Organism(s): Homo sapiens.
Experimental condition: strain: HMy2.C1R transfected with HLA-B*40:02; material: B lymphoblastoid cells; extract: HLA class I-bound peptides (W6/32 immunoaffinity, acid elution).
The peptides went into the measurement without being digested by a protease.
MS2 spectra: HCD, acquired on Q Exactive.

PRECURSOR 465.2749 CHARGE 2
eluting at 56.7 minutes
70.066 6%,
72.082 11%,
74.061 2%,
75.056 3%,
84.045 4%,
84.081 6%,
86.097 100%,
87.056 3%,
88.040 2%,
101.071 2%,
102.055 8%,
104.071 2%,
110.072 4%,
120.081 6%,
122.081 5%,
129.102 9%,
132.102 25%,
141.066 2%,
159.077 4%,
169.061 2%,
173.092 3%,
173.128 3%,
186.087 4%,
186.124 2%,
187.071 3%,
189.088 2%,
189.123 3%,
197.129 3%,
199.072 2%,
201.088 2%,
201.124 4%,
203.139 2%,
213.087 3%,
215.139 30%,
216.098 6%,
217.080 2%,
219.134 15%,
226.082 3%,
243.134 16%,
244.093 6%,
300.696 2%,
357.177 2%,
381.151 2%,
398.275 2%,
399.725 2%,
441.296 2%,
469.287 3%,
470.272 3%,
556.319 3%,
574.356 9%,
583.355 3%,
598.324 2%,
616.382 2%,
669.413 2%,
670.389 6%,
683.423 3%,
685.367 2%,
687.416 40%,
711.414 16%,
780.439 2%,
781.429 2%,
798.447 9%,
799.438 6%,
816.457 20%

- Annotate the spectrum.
  y1 +L: 132.102
y2 +S: 219.134
y5 +RLQ: 616.382
y6 +A: 687.416
y7 +E: 816.457
b2 +LE: 243.134
b4 +AR: 470.272
b5 +L: 583.355
b6 +Q: 711.414
b7 +S: 798.447
b7²⁺: 399.725
y2-H2O: 201.124
y6-NH3: 670.389
y7-NH3: 799.438
b7-H2O: 780.439
a2: 215.139
a6: 683.423
internal EA-CO: 173.092
internal EA: 201.088
internal QS: 216.098
internal ARLQ: 469.287
E-H2O immonium: 84.045
L/I immonium: 86.097
Q immonium: 101.071
E immonium: 102.055

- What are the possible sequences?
  LEARLQSL - almost certain, 99%

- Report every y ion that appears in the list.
  y1, y2, y5, y6 and y7.

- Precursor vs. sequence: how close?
  From the calculated m/z, 465.2744, an error of +1.1 ppm follows.

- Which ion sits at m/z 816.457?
  mz=816.457; ion=y7; description=the last 7 residues (EARLQSL), charge 1+